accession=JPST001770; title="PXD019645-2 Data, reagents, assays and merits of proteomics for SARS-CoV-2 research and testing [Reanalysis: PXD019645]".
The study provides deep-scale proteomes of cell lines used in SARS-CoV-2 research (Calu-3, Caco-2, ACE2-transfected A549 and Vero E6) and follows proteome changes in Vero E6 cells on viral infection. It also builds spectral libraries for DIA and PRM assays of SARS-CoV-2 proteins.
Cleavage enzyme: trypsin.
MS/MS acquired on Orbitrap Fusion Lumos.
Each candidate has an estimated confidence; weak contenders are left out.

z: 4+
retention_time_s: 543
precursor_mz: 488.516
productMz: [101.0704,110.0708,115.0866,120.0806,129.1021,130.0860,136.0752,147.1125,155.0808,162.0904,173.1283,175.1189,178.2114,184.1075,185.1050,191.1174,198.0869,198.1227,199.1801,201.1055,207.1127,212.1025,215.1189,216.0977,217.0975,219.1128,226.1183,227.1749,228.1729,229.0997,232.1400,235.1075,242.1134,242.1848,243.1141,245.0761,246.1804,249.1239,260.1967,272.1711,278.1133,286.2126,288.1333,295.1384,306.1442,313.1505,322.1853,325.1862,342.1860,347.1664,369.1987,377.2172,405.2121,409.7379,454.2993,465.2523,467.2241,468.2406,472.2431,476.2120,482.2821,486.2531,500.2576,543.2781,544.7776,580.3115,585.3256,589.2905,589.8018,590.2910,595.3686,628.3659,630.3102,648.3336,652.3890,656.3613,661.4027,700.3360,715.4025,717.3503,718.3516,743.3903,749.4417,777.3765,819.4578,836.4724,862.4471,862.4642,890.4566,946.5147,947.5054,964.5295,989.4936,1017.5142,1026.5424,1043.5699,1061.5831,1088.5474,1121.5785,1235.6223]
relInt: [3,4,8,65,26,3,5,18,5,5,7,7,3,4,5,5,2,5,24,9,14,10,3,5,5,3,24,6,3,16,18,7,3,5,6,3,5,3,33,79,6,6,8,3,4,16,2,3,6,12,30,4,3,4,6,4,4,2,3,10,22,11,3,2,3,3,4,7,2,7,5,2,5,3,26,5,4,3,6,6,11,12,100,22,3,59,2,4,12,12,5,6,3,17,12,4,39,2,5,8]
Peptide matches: {"FSAVKDELPQSPGLIHGR": "99%"}
Molecular formula: C87H139N25O26
Calculated monoisotopic mass: 1950.0323 Da
Cleavages seen: 15 of 17
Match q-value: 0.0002
Annotated peaks:
  101.07 imm. Q
  110.07 imm. H
  120.08 imm. F
  155.08 PG internal
  175.12 y1
  185.11 y3(2+)
  198.09 QS-18 internal
  198.12 PQ-28 internal
  199.18 LI-28 internal
  207.11 a2
  216.10 QS internal
  217.10 b2-18
  226.12 PQ internal
  227.17 LI internal
  232.14 y2
  235.11 b2
  242.11 SPG internal
  245.08 DE internal
  288.13 b3-18
  295.14 PQS-18 internal
  306.14 b3
  313.15 PQS internal
  322.19 y9(3+)
  369.20 y3
  377.22 a4
  405.21 b4
  409.74 y8-18(2+)
  465.25 y4-17
  467.22 PQSPG internal
  472.24 VKDE internal
  482.28 y4
  486.25 KDEL internal
  580.31 PQSPGL internal
  595.37 y5
  648.33 b6
  652.39 y6
  749.44 y7
  777.38 b7
  836.47 y8
  862.46 a8
  890.46 b8
  946.51 y9-18
  947.51 y9-17
  964.53 y9
  1043.57 y10-18
  1061.58 y10